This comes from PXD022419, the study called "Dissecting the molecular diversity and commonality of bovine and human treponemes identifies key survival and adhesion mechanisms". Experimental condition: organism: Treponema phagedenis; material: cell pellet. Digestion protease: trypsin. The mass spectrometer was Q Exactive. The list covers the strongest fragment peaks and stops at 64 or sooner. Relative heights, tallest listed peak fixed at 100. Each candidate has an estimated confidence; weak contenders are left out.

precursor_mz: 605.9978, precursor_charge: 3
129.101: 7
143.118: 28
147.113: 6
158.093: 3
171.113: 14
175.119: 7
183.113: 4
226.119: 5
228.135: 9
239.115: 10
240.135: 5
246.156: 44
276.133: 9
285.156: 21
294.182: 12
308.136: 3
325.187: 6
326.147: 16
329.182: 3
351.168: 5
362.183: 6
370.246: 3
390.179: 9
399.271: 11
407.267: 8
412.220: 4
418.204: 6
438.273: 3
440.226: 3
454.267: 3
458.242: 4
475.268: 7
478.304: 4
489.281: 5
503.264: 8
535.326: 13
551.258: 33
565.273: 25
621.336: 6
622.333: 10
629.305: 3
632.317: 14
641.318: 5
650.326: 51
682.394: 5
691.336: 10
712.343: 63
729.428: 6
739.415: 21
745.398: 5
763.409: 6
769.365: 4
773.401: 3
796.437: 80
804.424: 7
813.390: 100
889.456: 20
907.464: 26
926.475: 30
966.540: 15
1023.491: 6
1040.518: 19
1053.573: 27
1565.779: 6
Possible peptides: {"THSPQVLSGIGGFGALFK": 0.99}
Modified residues: none
Formula: C84H130N22O23
Theoretical neutral mass: 1814.9679 Da
Backbone bonds with an ion: 15 of 17
Observed mass: 1814.972 Da
What each peak is:
796.44 y8
650.33 b6
551.26 b5
1053.57 y11
907.46 b9
739.42 y7
889.46 b9-H2O
326.15 b3
966.54 y10
632.32 b6-H2O
535.33 y5
294.18 y2
239.12 b2
622.33 a6
228.14 int QV
276.13 b5(2+)
407.27 y3
129.10 y1-H2O
325.19 int PQV
147.11 y1
763.41 b7
682.39 y6
226.12 int PQ
745.40 b7-H2O
412.22 int SPQV
478.30 y4
438.27 int PQVL
308.14 b3-H2O
Apparently also in the isolation window: GLNLTFFGDAR (2+), giving b2 171.11, y1 175.12, y2 246.16, b3 285.16, y4 418.20, y5 565.27, y6 712.34, y7 813.39, y8 926.48, y9 1040.52